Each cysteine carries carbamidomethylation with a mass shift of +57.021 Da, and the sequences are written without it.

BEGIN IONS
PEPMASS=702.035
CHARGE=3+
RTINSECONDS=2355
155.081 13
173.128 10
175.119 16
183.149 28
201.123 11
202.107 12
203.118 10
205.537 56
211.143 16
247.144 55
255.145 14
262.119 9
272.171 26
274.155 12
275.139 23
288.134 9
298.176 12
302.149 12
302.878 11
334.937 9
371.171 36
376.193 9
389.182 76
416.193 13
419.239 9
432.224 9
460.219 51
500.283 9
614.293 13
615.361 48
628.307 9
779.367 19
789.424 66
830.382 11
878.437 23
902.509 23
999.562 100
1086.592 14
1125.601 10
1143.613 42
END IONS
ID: (+26)-TFGGAPGFSLGSPLSSPVFPR
Confidence in the match: 85%
Other contenders: none found
PTMs: an acetaldehyde adduct on the N-terminus; Calculated monoisotopic mass: 2103.0789 Da; Explained intensity: 80%; Backbone bonds with an ion: 13 of 20; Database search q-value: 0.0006; Protein match: Desmin (Des, P31001); Taxon: Mus musculus; Precursor neutral mass: 2103.083 Da
Explained peaks: 155.081 [PG internal], 173.128 [SL-CO internal], 175.119 [y1], 183.149 [PL-CO internal], 201.123 [SL internal], 211.143 [PL internal], 247.144 [a2], 255.145 [y2-NH3], 262.119 [FGG internal], 272.171 [y2], 275.139 [b2], 298.176 [SPL internal], 302.149 [PGF internal], 371.171 [b4-H2O], 389.182 [b4], 419.239 [y3], 432.224 [a5], 460.219 [b5], 500.283 [y9++], 614.293 [b7], 615.361 [y5], 789.424 [y7], 830.382 [b9-H2O], 902.509 [y8], 999.562 [y9], 1086.592 [y10], 1125.601 [y11-H2O], 1143.613 [y11]

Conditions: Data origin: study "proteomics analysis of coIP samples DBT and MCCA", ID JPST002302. The sample was sourced from Mus musculus. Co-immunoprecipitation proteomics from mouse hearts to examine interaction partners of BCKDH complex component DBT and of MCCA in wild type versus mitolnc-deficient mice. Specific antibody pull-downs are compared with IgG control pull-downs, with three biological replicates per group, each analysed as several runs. Sample details: genotype: wild type; treatment: IgG control pull-down. Protease for the digest: trypsin. Instrument = Q Exactive; fragmentation = HCD.